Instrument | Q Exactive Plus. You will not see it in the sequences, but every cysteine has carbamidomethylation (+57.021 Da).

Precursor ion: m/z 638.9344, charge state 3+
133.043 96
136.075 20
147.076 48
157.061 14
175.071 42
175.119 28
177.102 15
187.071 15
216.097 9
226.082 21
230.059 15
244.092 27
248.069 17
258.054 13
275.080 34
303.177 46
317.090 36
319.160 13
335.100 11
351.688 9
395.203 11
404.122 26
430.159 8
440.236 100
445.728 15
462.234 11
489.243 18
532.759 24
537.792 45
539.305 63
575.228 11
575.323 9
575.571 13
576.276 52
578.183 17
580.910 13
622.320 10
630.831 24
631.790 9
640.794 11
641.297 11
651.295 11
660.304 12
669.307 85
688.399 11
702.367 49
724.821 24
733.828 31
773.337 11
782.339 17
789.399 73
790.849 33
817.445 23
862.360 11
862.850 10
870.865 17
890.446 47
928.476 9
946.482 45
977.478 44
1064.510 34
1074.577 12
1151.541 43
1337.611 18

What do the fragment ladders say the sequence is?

From precursor m/z 638.9344 and charge 3+, the neutral mass comes to 1913.781 Da.

The y ions, taken from the C-terminus, build up from water plus a proton (19.018):
y1 175.119: +156.101 = R
y2 303.177: +128.058 = Q
y3 440.236: +137.059 = H
y4 539.305: +99.069 = V
y5 702.367: +163.062 = Y
y6 789.399: +87.032 = S
y7 890.446: +101.047 = T
y8 977.478: +87.032 = S
y9 1064.510: +87.032 = S
y10 1151.541: +87.031 = S
y ion 1337.611: +186.070 = a gap consistent with W, or A + D, or E + G
Step from the final y ion to the whole peptide (MH+): 577.18 = a gap, not read here

With a proton (1.007) as the starting point, the b ladder from the N-terminus reads:
b2 175.071: +174.064 = tentatively S + S
b3 335.100: +160.029 = C(+57.02)
b5 578.183: +243.083 = a gap consistent with D + Q, or E + N, or G + W

These steps get as far as {174.064}C{243.083}{186.070}SSSTSYVHQR, leaving the gaps open.

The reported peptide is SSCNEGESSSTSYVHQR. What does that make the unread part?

- SS: calculated 174.064, observed 174.064
- NE: calculated 243.086, observed 243.083
- GE: calculated 186.064, observed 186.070
Its calculated mass is 1913.781 Da, and the precursor gives 1913.781.

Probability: 99%
Peak assignments:
133.043: immonium C(cam)
136.075: immonium Y
147.076: a2
157.061: b2-H2O
175.071: b2
175.119: y1
187.071: int(EG)
216.097: int(NE-CO)
226.082: int(NE-H2O)
230.059: int(SC-H2O)
244.092: int(NE)
248.069: int(SC)
275.080: int(CN)
303.177: y2
317.090: b3-H2O
335.100: b3
351.688: y5++
395.203: y6++
404.122: int(CNE)
430.159: int(NEGE)
440.236: y3
445.728: y7++
489.243: y8++
532.759: y9++
539.305: y4
576.276: y10++
578.183: b5
580.910: y15+++
631.790: y11-H2O++
640.794: y11++
641.297: y11++ iso1
660.304: y12-H2O++
669.307: y12++
702.367: y5
724.821: y13-H2O++
733.828: y13++
782.339: y14-NH3++
789.399: y6
790.849: y14++
890.446: y7
977.478: y8
1064.510: y9
1151.541: y10
1337.611: y12